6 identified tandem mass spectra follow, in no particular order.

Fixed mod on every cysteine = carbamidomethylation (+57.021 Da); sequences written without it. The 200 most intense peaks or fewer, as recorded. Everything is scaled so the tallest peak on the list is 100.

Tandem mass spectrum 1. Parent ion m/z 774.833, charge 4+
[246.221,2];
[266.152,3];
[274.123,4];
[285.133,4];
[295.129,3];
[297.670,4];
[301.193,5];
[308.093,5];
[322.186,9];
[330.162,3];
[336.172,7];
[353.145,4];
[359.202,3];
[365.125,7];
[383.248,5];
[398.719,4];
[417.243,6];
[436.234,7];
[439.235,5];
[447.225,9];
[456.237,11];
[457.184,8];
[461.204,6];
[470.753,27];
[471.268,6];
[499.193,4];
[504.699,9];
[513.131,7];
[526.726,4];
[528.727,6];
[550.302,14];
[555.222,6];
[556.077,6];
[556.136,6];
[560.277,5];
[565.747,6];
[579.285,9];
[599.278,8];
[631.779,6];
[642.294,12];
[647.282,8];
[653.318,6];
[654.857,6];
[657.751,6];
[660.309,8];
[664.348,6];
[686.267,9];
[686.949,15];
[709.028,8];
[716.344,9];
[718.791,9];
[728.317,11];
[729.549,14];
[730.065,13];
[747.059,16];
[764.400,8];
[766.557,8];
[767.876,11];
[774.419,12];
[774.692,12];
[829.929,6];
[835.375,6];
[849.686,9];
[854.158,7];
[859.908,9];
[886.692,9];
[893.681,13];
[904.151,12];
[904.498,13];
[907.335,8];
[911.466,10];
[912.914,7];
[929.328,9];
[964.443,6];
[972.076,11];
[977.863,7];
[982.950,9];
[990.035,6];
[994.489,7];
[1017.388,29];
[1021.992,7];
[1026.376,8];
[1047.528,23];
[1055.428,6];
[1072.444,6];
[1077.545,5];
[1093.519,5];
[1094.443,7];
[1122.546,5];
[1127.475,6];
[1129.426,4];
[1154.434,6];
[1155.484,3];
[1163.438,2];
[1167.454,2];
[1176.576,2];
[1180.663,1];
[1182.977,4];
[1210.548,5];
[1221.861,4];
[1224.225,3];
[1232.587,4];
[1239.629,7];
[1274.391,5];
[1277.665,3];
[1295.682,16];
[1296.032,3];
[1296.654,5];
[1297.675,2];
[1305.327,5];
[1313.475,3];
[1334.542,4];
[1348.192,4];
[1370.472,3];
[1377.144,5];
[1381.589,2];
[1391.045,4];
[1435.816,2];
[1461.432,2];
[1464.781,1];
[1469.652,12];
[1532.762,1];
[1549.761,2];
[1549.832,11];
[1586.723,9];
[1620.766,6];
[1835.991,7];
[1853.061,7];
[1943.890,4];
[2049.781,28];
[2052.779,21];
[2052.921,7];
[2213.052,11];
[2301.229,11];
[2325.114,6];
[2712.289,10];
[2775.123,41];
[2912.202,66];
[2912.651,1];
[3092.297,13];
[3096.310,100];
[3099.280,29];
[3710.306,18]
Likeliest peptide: LAHVENVFHPVECSYCHCESMMGFR (fairly high)
Modifications: only the fixed ones
Formula: C132H194N38O39S5
Ion assignments: [(3096.310, "p"), (2912.202, "y23"), (2775.123, "b23"), (1017.388, "y8"), (2049.781, "y16"), (1047.528, "b9"), (550.302, "b5"), (728.317, "y6"), (849.686, "y20+++"), (322.186, "b3"), (447.225, "b8-NH3++"), (664.348, "b6"), (657.751, "y10++"), (1154.434, "y9"), (1167.454, "y18++"), (1532.762, "b13")]

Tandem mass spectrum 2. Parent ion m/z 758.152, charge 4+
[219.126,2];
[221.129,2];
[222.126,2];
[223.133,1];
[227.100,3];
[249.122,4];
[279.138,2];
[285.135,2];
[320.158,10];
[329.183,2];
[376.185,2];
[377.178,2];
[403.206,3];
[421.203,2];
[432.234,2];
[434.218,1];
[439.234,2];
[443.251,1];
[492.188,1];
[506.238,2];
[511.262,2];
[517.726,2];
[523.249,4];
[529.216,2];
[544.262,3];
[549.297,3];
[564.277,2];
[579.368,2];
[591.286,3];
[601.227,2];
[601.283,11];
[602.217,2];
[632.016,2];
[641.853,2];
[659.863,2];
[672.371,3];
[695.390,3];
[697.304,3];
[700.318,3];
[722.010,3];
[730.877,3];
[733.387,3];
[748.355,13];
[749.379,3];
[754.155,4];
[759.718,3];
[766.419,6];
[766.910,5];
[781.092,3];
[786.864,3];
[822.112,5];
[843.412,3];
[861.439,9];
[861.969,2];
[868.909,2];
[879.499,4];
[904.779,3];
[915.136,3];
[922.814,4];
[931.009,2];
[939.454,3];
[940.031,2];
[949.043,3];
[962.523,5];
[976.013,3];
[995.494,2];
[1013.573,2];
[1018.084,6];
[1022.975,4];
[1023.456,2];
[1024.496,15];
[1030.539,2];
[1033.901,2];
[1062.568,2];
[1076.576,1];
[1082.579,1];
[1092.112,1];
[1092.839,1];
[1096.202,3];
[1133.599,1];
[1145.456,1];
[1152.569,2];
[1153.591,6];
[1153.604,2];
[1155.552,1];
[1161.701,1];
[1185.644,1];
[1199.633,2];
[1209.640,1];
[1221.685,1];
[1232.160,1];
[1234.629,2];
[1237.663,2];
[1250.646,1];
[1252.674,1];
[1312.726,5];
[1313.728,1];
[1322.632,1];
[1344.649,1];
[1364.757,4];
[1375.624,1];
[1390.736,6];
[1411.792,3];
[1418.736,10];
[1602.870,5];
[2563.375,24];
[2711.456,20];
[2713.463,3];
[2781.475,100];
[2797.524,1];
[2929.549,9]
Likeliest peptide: TFAFTGPNRYLLFHLVKYIFGMTHR (fairly high)
Modifications: none
Formula: C146H213N37O32S
Taxon: Mus musculus
Ion assignments: [(2781.475, "y23"), (2563.375, "y21"), (1024.496, "y8"), (748.355, "y6"), (601.283, "y5"), (320.158, "b3"), (861.439, "y7"), (249.122, "b2"), (1364.757, "y11"), (544.262, "y4"), (843.412, "y7-H2O"), (377.178, "int AFTG"), (221.129, "a2"), (1234.629, "y10-NH3"), (285.135, "int FH"), (1155.552, "b10"), (1076.576, "b18-NH3++"), (1250.646, "b11-H2O")]

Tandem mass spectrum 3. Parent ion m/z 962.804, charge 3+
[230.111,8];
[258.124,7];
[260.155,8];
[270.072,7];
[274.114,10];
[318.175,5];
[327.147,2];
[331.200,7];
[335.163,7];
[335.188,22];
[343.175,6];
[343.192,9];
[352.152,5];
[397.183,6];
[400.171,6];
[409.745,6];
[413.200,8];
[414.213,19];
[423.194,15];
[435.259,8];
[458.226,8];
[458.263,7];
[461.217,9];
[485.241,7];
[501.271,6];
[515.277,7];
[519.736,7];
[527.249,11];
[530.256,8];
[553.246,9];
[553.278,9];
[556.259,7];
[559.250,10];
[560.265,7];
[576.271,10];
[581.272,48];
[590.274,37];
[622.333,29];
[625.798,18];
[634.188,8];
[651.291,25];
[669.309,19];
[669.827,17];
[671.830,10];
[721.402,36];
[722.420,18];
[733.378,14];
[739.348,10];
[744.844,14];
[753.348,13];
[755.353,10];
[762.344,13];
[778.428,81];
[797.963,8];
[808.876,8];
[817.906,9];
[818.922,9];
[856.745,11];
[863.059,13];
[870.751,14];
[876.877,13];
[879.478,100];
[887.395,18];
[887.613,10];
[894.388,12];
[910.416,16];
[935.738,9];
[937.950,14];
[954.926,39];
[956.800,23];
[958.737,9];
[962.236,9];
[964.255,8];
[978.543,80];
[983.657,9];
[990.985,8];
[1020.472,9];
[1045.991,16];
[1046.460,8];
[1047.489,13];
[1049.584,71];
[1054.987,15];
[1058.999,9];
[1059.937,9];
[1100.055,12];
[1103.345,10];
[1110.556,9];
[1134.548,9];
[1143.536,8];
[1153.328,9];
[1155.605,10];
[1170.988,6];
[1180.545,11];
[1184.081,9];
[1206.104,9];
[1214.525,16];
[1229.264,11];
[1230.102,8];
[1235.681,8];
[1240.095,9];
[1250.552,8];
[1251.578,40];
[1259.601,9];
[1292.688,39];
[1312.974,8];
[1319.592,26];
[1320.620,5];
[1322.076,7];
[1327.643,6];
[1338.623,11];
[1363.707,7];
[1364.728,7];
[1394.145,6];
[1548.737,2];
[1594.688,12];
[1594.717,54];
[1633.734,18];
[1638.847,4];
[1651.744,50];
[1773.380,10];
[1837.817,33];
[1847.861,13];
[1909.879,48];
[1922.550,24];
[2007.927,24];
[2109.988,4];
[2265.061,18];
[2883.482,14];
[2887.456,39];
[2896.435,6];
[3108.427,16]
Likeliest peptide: DVHAASSPGTGGAAASWAGWAVTGVSSLTSK (high)
Modifications: none
Formula: C125H192N36O43
Taxon: Mus musculus
Ion assignments: [(879.478, "y9"), (778.428, "y8"), (978.543, "y10"), (1049.584, "y11"), (1594.717, "b18"), (1651.744, "b19"), (581.272, "b6"), (1292.688, "y13"), (954.926, "b21++"), (590.274, "b14++"), (721.402, "y7"), (1837.817, "b20"), (622.333, "y6"), (1319.592, "b16-H2O"), (2007.927, "b22"), (956.800, "p-H2O+++"), (335.188, "y3"), (669.309, "b16++"), (414.213, "int GWAV"), (1633.734, "b19-H2O"), (2265.061, "b25"), (625.798, "b15++"), (1045.991, "b23-H2O++"), (910.416, "b20-H2O++"), (1054.987, "b23++"), (423.194, "b4"), (753.348, "b17-H2O++"), (762.344, "b17++"), (1259.601, "y28-NH3++"), (818.922, "y16++"), (1235.681, "y12"), (1250.552, "b15"), (230.111, "int AAS"), (258.124, "int WA"), (1363.707, "y14"), (1327.643, "y29-H2O++")]

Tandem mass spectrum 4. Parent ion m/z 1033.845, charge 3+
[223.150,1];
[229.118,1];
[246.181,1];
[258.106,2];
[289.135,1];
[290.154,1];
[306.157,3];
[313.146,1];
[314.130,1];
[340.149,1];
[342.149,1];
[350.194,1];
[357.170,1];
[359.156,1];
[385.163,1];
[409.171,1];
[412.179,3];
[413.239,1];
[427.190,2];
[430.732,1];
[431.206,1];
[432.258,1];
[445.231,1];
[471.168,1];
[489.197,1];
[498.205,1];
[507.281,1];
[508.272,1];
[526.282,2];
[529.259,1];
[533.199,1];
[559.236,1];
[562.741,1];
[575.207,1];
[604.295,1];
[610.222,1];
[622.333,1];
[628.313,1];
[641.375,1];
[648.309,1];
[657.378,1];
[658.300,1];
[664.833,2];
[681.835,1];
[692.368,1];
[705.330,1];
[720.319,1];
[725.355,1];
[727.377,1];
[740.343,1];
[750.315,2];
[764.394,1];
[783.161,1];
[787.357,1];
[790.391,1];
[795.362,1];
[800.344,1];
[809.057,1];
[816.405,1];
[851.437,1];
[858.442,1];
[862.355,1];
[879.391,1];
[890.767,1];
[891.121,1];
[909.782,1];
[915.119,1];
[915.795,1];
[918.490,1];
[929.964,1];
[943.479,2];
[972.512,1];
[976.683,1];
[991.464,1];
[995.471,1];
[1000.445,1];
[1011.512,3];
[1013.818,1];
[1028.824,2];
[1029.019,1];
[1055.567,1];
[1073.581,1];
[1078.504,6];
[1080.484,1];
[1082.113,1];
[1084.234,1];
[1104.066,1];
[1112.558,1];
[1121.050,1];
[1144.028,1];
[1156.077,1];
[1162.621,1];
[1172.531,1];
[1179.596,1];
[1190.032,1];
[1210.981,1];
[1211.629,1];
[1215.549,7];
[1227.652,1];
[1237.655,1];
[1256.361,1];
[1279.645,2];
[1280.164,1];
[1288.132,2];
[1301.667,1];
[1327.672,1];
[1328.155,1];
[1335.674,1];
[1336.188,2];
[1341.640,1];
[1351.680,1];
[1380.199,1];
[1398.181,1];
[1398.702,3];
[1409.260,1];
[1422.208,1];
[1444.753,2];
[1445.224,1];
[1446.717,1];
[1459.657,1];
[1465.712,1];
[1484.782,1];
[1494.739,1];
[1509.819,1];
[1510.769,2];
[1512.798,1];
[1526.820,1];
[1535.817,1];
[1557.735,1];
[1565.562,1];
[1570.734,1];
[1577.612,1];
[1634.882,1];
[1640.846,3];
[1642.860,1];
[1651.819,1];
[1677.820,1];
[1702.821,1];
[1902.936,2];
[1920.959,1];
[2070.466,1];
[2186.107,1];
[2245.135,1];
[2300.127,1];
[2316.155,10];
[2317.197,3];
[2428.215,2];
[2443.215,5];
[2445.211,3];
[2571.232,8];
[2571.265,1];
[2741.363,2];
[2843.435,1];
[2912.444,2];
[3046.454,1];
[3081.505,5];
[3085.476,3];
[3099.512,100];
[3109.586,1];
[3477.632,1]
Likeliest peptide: DAATAVEQEKEILLEMIHSIQNSQDMR (fairly high)
Modifications: none
Formula: C129H215N37O47S2
Taxon: Mus musculus
Ion assignments: [(3099.512, "p"), (1215.549, "y10"), (1078.504, "y9"), (306.157, "y2"), (412.179, "b5-H2O"), (1398.702, "b13"), (1640.846, "b15"), (1011.512, "b18++"), (750.315, "y6"), (2741.363, "y23"), (664.833, "y11++"), (258.106, "b3"), (2571.265, "y21"), (1172.531, "b11"), (1029.019, "y17++"), (529.259, "b6"), (991.464, "y8"), (359.156, "b4"), (289.135, "y2-NH3"), (658.300, "b7"), (1459.657, "y12"), (1494.739, "b14-NH3"), (1335.674, "y22++"), (1570.734, "y13-H2O")]

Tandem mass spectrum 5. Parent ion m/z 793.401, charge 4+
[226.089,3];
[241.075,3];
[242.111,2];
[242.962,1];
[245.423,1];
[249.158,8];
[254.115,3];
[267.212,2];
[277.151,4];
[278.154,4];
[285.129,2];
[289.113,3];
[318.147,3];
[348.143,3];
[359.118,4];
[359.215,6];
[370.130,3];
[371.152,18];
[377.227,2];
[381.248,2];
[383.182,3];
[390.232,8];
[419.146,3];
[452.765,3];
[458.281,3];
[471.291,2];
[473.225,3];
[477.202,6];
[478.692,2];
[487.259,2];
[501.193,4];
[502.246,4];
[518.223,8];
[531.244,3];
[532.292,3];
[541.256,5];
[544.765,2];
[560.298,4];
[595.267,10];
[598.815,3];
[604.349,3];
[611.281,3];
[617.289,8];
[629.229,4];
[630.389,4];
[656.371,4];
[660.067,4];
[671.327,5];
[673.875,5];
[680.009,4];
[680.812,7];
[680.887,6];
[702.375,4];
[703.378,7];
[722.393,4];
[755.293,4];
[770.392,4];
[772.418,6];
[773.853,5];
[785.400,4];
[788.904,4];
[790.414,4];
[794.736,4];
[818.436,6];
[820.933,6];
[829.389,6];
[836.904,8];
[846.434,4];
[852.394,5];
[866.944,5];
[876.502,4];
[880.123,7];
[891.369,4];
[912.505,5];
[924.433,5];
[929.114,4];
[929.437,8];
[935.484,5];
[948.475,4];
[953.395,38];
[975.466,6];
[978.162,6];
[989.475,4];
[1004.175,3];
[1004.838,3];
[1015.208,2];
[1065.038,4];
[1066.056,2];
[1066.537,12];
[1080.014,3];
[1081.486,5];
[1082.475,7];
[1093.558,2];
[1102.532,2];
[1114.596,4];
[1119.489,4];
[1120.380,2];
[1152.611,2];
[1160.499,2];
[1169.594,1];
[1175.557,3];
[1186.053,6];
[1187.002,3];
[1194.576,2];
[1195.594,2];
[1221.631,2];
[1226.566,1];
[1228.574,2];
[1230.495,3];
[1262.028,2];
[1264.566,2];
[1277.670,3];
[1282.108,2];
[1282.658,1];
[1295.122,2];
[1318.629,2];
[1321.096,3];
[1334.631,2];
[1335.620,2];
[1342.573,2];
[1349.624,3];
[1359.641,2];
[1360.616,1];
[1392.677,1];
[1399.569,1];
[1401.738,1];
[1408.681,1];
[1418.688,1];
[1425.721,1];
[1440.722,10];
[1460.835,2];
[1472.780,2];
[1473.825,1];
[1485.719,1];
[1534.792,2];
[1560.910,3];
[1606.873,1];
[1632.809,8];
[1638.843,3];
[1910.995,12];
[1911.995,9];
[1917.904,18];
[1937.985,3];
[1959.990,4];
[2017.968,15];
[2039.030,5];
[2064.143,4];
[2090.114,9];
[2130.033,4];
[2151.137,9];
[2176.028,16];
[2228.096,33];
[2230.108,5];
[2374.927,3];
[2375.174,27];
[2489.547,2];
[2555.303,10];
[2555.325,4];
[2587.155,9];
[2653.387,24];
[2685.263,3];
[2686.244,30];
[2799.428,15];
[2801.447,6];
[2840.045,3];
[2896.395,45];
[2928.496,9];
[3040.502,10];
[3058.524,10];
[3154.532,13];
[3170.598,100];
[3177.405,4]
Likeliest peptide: [Acetyl]-AQEFVNCKIQSGKVVVFIKPTCPYCR (high)
Modifications: acetylation on the N-terminus
Formula: C141H224N38O39S3
Ion assignments: [(3170.598, "p"), (953.395, "y7"), (2653.387, "y22"), (371.152, "b3"), (1910.995, "y16"), (1440.722, "y11"), (3040.502, "y25-NH3"), (595.267, "y4"), (1911.995, "y16 M+1"), (2090.114, "b18"), (617.289, "b5"), (518.223, "b4"), (477.202, "y7++"), (772.418, "b20+++"), (541.256, "y8++"), (671.327, "y10++"), (1081.486, "y8"), (2039.030, "y17"), (770.392, "y12++"), (788.904, "p-H2O++++"), (1959.990, "b17-NH3"), (891.369, "b7"), (502.246, "int VNCK"), (755.293, "y5"), (501.193, "b4-NH3"), (1638.843, "y13"), (1277.670, "y21++"), (242.111, "b2"), (1194.576, "y9")]

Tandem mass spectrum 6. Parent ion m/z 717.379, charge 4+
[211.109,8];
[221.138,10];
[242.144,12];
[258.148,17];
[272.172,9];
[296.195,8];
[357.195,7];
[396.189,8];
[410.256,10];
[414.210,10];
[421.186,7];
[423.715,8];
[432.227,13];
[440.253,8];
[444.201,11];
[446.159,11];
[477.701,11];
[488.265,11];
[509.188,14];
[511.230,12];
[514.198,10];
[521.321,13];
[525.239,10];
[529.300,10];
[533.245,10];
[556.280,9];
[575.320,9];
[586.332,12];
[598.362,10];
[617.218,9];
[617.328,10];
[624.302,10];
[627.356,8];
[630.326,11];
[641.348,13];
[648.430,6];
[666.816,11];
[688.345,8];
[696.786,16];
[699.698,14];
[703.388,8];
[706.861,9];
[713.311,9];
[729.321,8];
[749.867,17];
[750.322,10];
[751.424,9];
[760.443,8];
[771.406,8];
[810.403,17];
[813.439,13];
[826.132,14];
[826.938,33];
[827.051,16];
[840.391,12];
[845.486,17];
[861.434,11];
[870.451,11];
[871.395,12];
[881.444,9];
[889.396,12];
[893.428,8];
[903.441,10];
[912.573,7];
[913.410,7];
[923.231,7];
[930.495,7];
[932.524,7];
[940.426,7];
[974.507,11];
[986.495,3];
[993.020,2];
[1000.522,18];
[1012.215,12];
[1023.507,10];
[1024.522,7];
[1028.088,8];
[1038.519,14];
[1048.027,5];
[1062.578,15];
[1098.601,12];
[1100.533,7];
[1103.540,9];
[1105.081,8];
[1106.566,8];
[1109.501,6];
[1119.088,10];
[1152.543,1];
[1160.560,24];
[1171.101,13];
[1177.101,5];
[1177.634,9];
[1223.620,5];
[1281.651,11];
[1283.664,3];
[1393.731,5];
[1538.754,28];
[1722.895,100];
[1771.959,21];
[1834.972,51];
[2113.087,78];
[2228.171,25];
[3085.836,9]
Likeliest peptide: GAVWLNINYLALGALHHYGHVEGPHK (fairly high)
Modifications: none
Formula: C134H196N38O33
Taxon: Mus musculus
Ion assignments: [(1722.895, "y16"), (2113.087, "y19"), (1538.754, "y14"), (1160.560, "y10"), (641.348, "b6"), (1023.507, "y9"), (414.210, "b4"), (624.302, "b6-NH3"), (1105.081, "y20-NH3++"), (211.109, "y4-NH3++"), (357.195, "int AVW"), (421.186, "int EGPH"), (1048.027, "y19-H2O++"), (1283.664, "b24-NH3++")]

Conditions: The origin of the sample is Mus musculus. Enzymatic digestion was performed using trypsin. MS used: timsTOF Pro. The software merged each recognised isotope cluster into one peak at charge 1.